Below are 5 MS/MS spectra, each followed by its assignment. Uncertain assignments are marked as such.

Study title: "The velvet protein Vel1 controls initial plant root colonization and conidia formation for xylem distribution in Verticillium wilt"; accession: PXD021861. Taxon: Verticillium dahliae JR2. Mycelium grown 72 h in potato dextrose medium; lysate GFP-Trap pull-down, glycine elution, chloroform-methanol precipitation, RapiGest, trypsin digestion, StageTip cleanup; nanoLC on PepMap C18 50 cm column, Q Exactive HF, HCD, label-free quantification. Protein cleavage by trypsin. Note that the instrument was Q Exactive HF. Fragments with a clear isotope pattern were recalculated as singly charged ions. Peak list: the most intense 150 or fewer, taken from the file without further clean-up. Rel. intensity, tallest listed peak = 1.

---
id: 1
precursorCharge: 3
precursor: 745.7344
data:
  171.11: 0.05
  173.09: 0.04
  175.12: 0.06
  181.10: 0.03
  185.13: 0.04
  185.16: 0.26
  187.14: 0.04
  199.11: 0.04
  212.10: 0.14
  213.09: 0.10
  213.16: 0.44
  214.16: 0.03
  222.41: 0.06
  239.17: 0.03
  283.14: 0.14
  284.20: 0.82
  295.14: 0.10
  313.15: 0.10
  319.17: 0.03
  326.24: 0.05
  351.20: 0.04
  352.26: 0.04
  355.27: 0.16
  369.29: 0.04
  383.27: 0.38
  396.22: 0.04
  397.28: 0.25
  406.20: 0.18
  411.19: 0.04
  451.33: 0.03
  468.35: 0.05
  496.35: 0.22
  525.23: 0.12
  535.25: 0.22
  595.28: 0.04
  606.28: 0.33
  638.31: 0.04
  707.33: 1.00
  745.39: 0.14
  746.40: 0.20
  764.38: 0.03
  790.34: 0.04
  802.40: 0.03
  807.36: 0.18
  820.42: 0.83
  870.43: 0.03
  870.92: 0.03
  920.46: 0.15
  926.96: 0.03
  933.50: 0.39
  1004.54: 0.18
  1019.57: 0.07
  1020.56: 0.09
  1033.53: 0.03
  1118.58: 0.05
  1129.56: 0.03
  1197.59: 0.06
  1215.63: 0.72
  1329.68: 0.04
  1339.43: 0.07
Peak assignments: 171.11 [int(AV)], 173.09 [int(TA)], 175.12 [y1], 181.10 [int(PT-H2O)], 185.13 [int(LA)], 185.16 [a2], 199.11 [int(PT)], 212.10 [int(NP)], 213.09 [int(PD)], 213.16 [b2], 214.16 [b2 isotope], 283.14 [int(PNA)], 284.20 [b3], 295.14 [int(PTN-H2O)], 313.15 [int(PTN)], 319.17 [y3], 355.27 [a4], 383.27 [b4], 396.22 [int(PNAL)], 397.28 [int(LAVL)], 406.20 [y4], 411.19 [int(PDPT)], 468.35 [a5], 496.35 [b5], 525.23 [int(PDPTN)], 535.25 [y5], 595.28 [int(PTNPNA)], 606.28 [y6], 707.33 [y7], 802.40 [y8-H2O], 820.42 [y8], 870.43 [y17++], 926.96 [y18++], 933.50 [y9], 1004.54 [y10], 1020.56 [b10], 1118.58 [y11], 1215.63 [y12], 1329.68 [y13]
Potential peptides:
* VLAVLPDPTNPNALLTAESSGR - 99%
Modifications: none; Chemical formula: C97H163N27O33; Precursor error: -4.2 ppm; Bond coverage: 16 of 21; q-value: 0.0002

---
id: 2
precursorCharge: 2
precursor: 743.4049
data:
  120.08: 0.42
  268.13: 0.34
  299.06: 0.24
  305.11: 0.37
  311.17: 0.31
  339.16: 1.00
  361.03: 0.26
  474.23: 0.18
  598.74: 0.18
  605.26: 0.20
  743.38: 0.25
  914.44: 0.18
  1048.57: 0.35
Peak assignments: 120.08 [imm. F], 268.13 [b3], 311.17 [a4], 339.16 [b4], 1048.57 [y10]
Potential peptides:
* [Gln->pyro-Glu]-QGVAVGFDDGLVVVK - 60%

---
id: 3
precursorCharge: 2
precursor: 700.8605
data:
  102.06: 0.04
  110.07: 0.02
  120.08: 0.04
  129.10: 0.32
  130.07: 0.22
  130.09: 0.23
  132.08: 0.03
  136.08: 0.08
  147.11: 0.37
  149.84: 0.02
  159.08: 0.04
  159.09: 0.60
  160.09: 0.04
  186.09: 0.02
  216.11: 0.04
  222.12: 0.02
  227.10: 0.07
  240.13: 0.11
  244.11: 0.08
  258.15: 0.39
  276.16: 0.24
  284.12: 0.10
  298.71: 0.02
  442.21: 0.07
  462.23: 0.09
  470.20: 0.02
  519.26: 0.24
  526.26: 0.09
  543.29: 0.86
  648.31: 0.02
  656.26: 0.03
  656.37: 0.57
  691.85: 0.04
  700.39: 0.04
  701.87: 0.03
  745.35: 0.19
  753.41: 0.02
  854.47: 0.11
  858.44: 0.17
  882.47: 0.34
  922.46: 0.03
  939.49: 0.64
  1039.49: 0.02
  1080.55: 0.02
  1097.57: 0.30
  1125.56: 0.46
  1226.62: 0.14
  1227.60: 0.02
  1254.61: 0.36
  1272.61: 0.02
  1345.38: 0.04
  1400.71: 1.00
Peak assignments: 102.06 [imm. E], 129.10 [y1-H2O], 130.09 [y1-NH3], 147.11 [y1], 159.08 [int(TG)], 159.09 [imm. W], 160.09 [imm. W isotope], 216.11 [int(GW-CO)], 227.10 [int(PE)], 244.11 [int(GW)], 258.15 [y2-H2O], 276.16 [y2], 284.12 [int(PEG)], 462.23 [y3], 519.26 [y4], 526.26 [b5-NH3], 543.29 [b5], 648.31 [y5], 656.37 [b6], 691.85 [prec-H2O++], 745.35 [y6], 854.47 [a8], 858.44 [y7], 882.47 [b8], 922.46 [b9-NH3], 939.49 [b9], 1097.57 [a10], 1125.56 [b10], 1226.62 [y11-H2O], 1227.60 [y11-NH3], 1254.61 [b11], 1400.71 [prec]
Potential peptides:
* RLTGDLPEGWEK - 99%
Modifications: none; Chemical formula: C62H97N17O20; Precursor error: -2.2 ppm; Bond coverage: 7 of 11; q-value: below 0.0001

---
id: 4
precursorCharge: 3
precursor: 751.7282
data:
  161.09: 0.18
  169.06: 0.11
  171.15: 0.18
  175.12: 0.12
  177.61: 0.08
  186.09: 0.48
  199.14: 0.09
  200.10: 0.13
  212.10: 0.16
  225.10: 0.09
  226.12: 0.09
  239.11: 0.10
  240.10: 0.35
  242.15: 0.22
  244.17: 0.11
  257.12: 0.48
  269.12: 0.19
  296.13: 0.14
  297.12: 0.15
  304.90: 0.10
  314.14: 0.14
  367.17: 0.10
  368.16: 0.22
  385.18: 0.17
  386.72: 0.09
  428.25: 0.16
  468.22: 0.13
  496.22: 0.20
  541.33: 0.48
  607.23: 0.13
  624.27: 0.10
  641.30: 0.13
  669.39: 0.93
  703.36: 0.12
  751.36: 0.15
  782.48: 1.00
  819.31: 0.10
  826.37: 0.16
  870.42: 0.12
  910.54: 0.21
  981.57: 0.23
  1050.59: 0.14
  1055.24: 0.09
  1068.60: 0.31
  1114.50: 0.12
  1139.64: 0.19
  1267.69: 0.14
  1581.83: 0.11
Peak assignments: 161.09 [y2], 186.09 [int(QG)], 200.10 [int(QA)], 242.15 [int(IQ)], 257.12 [int(QQ)], 385.18 [int(QQQ)], 428.25 [b4], 541.33 [b5], 669.39 [b6], 782.48 [b7], 910.54 [b8], 981.57 [b9], 1050.59 [b10-H2O], 1068.60 [b10], 1114.50 [y11], 1139.64 [b11], 1267.69 [b12]
Potential peptides:
* KGEIIQIQASAQGQQQQANAAA - 90%
Modifications: none; Chemical formula: C93H157N31O34; Precursor error: +5.3 ppm; Bond coverage: 10 of 21; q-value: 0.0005

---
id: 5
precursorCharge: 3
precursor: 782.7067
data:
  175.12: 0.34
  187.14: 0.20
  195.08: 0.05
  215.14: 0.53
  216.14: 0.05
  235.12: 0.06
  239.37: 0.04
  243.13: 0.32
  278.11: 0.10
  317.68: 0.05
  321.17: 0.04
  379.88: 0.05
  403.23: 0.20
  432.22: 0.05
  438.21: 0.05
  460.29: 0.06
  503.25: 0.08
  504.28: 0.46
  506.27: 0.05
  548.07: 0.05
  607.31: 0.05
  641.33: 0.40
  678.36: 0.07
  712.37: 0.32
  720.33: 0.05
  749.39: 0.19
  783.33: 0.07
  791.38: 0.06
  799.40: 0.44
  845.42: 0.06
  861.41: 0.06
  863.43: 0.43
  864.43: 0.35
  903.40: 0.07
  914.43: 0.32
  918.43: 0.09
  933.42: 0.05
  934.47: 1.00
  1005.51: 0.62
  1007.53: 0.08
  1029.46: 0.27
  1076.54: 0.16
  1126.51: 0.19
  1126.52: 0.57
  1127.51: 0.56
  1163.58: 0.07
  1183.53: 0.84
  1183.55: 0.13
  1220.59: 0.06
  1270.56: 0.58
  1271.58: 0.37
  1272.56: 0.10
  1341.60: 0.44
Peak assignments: 175.12 [y1], 187.14 [a2], 215.14 [b2], 216.14 [b2 isotope], 235.12 [int(PH)], 321.17 [y5++], 403.23 [y3], 432.22 [b9++], 503.25 [b11++], 504.28 [y4], 506.27 [b5], 607.31 [b6], 641.33 [y5], 678.36 [b7], 712.37 [y6], 749.39 [b8], 799.40 [y7], 845.42 [b9-H2O], 863.43 [b9], 914.43 [y8], 934.47 [b10], 1005.51 [b11], 1029.46 [y9], 1076.54 [b12], 1126.51 [y10], 1163.58 [b13], 1183.53 [y11], 1220.59 [b14], 1270.56 [y12], 1341.60 [y13]
Potential peptides:
* TLGPHTAANAAASGPDDSAHTLDR - 99%
Modifications: none; Chemical formula: C96H152N32O37; Precursor error: -0.6 ppm; Bond coverage: 19 of 23; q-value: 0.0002